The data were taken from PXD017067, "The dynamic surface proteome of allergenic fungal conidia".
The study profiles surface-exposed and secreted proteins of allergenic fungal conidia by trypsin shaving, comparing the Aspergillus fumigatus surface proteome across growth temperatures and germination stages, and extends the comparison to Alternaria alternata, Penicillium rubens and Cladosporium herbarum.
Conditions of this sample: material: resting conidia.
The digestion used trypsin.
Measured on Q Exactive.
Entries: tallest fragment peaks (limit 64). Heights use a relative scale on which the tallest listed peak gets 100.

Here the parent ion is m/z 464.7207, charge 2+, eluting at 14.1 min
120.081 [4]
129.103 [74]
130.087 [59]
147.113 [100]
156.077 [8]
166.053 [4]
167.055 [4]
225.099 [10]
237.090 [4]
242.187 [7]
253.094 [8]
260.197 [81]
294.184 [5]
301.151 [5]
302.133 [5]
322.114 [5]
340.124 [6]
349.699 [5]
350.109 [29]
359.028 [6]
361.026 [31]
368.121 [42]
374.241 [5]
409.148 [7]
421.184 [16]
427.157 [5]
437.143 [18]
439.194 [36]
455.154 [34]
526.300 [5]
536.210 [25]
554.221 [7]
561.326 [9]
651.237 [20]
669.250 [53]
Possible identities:
1. DDHSVDIK, probability 0.99
Mods: none
Calculated monoisotopic mass: 927.4298 Da
Mass error: -3.2 ppm
Backbone bonds with an ion: 6 of 7
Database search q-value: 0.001
Source protein: GPI anchored protein, putative (AFUA_4G09600, Q4WPK6)
Location: 533-540
Neutral mass: 927.427 Da
Fragment assignments: 147.113 y(1), 260.197 y(2), 129.103 y(1)-H2O, 130.087 y(1)-NH3, 669.250 b(6), 368.121 b(3), 439.194 int(DHSV), 455.154 b(4), 350.109 b(3)-H2O, 536.210 b(5)-H2O, 651.237 b(6)-H2O, 437.143 b(4)-H2O, 225.099 int(HS), 561.326 y(5), 253.094 int(DH), 554.221 b(5), 242.187 y(2)-H2O, 340.124 a(3), 427.157 a(4), 302.133 int(SVD), 349.699 y(6)^2